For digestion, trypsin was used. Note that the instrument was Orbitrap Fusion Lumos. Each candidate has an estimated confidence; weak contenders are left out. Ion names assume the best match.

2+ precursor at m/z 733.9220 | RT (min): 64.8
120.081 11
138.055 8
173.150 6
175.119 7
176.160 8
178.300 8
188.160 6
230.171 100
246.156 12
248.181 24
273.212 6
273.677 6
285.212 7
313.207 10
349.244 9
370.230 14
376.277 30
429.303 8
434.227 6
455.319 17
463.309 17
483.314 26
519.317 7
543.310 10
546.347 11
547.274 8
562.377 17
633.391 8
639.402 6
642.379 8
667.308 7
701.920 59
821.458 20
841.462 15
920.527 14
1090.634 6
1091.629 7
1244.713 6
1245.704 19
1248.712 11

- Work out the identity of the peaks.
  376.28 y1+
463.31 y2+
562.38 y3+
821.46 y6+
920.53 y7+
1090.63 y9+
434.23 b2+
370.23 b2-CH4SO+
483.31 b3-CH4SO+
639.40 b5-CH4SO+
841.46 b7-CH4SO+
519.32 a3+
701.92 parent-CH4SO++
230.17 whole tag
1091.63 y9+ 13C

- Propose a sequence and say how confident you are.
  [+229.1629]-M[+15.9949]GIVGSDVSK[+229.1629] (confidence 99%)

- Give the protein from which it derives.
  Sodium/potassium-transporting ATPase subunit alpha-1 (Atp1a1, Q8VDN2), residues 734 to 743.

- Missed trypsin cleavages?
  No missed cleavages.

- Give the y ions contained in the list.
  y1, y2, y3, y6, y7 and y9.

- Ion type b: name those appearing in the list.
  b2.